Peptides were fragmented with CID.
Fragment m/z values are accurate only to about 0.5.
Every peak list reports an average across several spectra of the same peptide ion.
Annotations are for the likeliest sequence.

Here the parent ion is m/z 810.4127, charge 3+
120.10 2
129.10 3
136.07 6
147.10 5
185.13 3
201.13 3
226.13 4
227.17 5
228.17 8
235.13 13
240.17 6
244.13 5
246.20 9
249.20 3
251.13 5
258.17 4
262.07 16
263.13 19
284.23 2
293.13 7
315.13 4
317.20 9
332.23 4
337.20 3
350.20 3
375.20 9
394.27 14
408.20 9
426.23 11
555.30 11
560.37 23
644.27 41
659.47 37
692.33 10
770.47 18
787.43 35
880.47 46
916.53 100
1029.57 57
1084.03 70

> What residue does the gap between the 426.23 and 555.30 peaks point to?
Measured gap 129.07 versus residue mass 129.04: a match to glutamate (E).

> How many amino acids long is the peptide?
The peptide has 20 residues.

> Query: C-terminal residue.
The residue is lysine (K).

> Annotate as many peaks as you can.
y8+: 916.53
y18++: 1084.03
y9+: 1029.57
y15++: 880.47
b10++: 644.27
y6+: 659.47
y7+: 787.43
y5+: 560.37
b2+: 263.13
y7-NH3+: 770.47
y7++: 394.27
a2+: 235.13
b3+: 426.23
b4+: 555.30
y3+: 317.20
b3-H2O+: 408.20
y2+: 246.20
y2-H2O+: 228.17
Y immonium: 136.07
y1+: 147.10
y1-H2O+: 129.10

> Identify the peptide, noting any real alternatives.
  FDYEDKDFLNLIEKVNEAVK [99%]

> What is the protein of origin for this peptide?
Cytochrome P450 2C13, male-specific (Cyp2c13, P20814), residues 187 to 206.

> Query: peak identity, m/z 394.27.
The signal at m/z 394.27 is annotated y7++: the last 7 residues (KVNEAVK), charge 2+.

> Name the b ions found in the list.
b2, b3, b4 and b10.

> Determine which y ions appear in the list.
y1, y2, y3, y5, y6, y7, y8, y9, y15 and y18.